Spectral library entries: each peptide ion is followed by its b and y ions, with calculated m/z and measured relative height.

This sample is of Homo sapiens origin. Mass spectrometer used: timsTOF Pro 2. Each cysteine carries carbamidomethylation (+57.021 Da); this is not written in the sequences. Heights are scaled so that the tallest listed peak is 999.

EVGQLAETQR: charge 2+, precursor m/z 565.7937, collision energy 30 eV
845.45 | 999 = y7 / 286.14 | 340 = b3 / 533.27 | 293 = y4 / 404.23 | 272 = y3 / 727.36 | 259 = b7 / 303.18 | 217 = y2 / 828.41 | 153 = b8 / 598.32 | 47 = b6

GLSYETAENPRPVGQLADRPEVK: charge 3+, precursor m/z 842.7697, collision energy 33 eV
902.99 | 999 = y16^2 / 989.03 | 888 = y18^2 / 938.51 | 812 = y17^2 / 1053.55 | 798 = y19^2 / 421.21 | 700 = b4 / 856.93 | 645 = b16^2 / 258.14 | 638 = b3 / 949.97 | 618 = b18^2 /
800.39 | 583 = b15^2 / 781.44 | 562 = y14^2 / 472.28 | 541 = y4 / 550.25 | 541 = b5 / 732.92 | 520 = y13^2 / 654.87 | 500 = y12^2 / 707.85 | 472 = b13^2 / 1211.67 | 465 = y11 /
838.47 | 444 = y15^2 / 1055.58 | 416 = y9 / 1141.06 | 402 = b21^2 / 1112.61 | 395 = y10 / 1178.60 | 368 = y21^2 / 464.27 | 361 = y8^2 / 651.30 | 347 = b6 / 1028.02 | 333 = b19^2 /
246.18 | 284 = y2 / 965.42 | 264 = b9 / 1135.08 | 250 = y20^2 / 628.38 | 222 = y5 / 927.53 | 215 = y8 / 722.34 | 208 = b7 / 1190.60 | 180 = b22^2 / 814.44 | 153 = y7 /
851.38 | 97 = b8

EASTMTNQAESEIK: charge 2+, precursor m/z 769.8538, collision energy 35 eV
804.41 | 999 = y7 / 1019.50 | 937 = y9 / 1338.62 | 734 = y12 / 934.39 | 546 = b9 / 476.27 | 539 = y4 / 1150.54 | 500 = y10 / 389.17 | 453 = b4 / 389.24 | 437 = y3 /
520.21 | 437 = b5 / 1150.47 | 429 = b11 / 676.35 | 421 = y6 / 735.30 | 421 = b7 / 918.45 | 421 = y8 / 260.20 | 390 = y2 / 288.12 | 328 = b3 / 863.36 | 320 = b8 /
1251.59 | 211 = y11 / 605.31 | 195 = y5 / 1392.59 | 187 = b13 / 1063.44 | 172 = b10

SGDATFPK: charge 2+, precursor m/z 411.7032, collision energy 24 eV
678.35 | 999 = y6 / 735.37 | 648 = y7 / 391.23 | 611 = y3 / 563.32 | 524 = y5 / 492.28 | 484 = y4 / 260.09 | 388 = b3 / 244.17 | 370 = y2 / 331.12 | 246 = b4 /
432.17 | 242 = b5 / 676.29 | 123 = b7

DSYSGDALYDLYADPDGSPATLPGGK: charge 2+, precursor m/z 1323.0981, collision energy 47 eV
696.25 | 999 = b7 / 809.33 | 999 = b8 / 827.46 | 999 = y9 / 1549.63 | 672 = b14 / 1087.42 | 634 = b10 / 358.21 | 557 = y4 / 1096.56 | 461 = y12 / 1211.59 | 442 = y13 /
643.38 | 423 = y7

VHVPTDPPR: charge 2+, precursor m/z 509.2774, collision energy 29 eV
682.35 | 999 = y6 / 781.42 | 714 = y7 / 369.22 | 642 = y3 / 649.33 | 380 = b6 / 237.13 | 361 = b2 / 336.20 | 220 = b3 / 272.17 | 205 = y2 / 585.30 | 194 = y5 /
484.25 | 118 = y4 / 746.38 | 84 = b7 / 918.48 | 38 = y8

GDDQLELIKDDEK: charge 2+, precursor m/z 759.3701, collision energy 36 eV
1102.60 | 999 = y9 / 989.51 | 964 = y8 / 506.21 | 886 = y4 / 391.18 | 782 = y3 / 634.30 | 634 = y5 / 658.27 | 573 = b6 / 276.16 | 556 = y2 / 529.23 | 556 = b5 /
747.39 | 547 = y6 / 771.35 | 513 = b7 / 416.14 | 504 = b4 / 288.08 | 400 = b3 / 860.47 | 304 = y7 / 1371.63 | 278 = b12 / 1242.58 | 191 = b11

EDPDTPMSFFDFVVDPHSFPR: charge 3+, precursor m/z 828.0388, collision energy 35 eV
855.41 | 999 = y7 / 954.48 | 717 = y8 / 1105.97 | 693 = b19^2 / 740.38 | 459 = y6 / 1013.48 | 419 = y17^2 / 1282.49 | 258 = b11

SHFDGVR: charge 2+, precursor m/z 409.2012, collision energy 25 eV
593.30 | 999 = y5 / 446.24 | 492 = y4 / 225.10 | 296 = b2 / 372.17 | 241 = b3 / 730.36 | 241 = y6 / 544.22 | 196 = b5 / 643.28 | 146 = b6 / 487.19 | 130 = b4 /
331.21 | 50 = y3